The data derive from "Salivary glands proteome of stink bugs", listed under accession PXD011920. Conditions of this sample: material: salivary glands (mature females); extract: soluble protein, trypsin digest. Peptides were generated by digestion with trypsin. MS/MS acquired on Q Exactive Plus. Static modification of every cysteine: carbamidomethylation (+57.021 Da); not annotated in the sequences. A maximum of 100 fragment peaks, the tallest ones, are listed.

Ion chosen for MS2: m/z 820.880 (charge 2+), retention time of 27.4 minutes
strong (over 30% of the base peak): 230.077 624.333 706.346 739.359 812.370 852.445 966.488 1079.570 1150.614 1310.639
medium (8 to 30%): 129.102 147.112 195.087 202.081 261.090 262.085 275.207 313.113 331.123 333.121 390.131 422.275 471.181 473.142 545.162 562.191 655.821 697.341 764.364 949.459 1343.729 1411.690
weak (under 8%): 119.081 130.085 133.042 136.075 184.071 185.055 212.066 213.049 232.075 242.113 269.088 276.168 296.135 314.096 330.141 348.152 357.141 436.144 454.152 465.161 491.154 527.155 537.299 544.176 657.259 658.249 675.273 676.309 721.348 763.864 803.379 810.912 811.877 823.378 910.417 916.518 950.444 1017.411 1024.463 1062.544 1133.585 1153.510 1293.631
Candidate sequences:
  NDTCALNLDSDFKK (very high, 99%)
Molecular formula: C68H109N19O26S
Calculated mass: 1639.7512 Da
Cleavages seen: 13 of 13
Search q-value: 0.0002
Observed mass: 1639.745 Da
Residues whose order the peaks leave open: none
Annotation: 966.49 -> y8, 1079.57 -> y9, 230.08 -> b2, 1150.61 -> y10, 706.35 -> y12^2, 1310.64 -> y11, 852.45 -> y7, 624.33 -> y5, 739.36 -> y6, 812.37 -> precursor-NH3^2, 129.10 -> y1-H2O, 331.12 -> b3, 1411.69 -> y12, 422.28 -> y3, 147.11 -> y1, 655.82 -> y11^2, 333.12 -> int(TCA), 202.08 -> a2, 313.11 -> b3-H2O, 473.14 -> b4-H2O, 562.19 -> b5, 262.09 -> int(TC), 949.46 -> y8-NH3, 697.34 -> y12-H2O^2, 275.21 -> y2, 545.16 -> b5-NH3, 675.27 -> b6, 1133.59 -> y10-NH3, 130.09 -> y1-NH3, 658.25 -> b6-NH3, 491.15 -> b4, 811.88 -> precursor-H2O^2, 544.18 -> b5-H2O, 276.17 -> int(FK), 763.86 -> y13^2, 1062.54 -> y9-NH3, 537.30 -> y4, 212.07 -> b2-H2O, 721.35 -> y6-H2O, 133.04 -> C(cam) immonium, 657.26 -> b6-H2O, 213.05 -> b2-NH3, 465.16 -> int(DSDF), 232.08 -> int(CA), 314.10 -> b3-NH3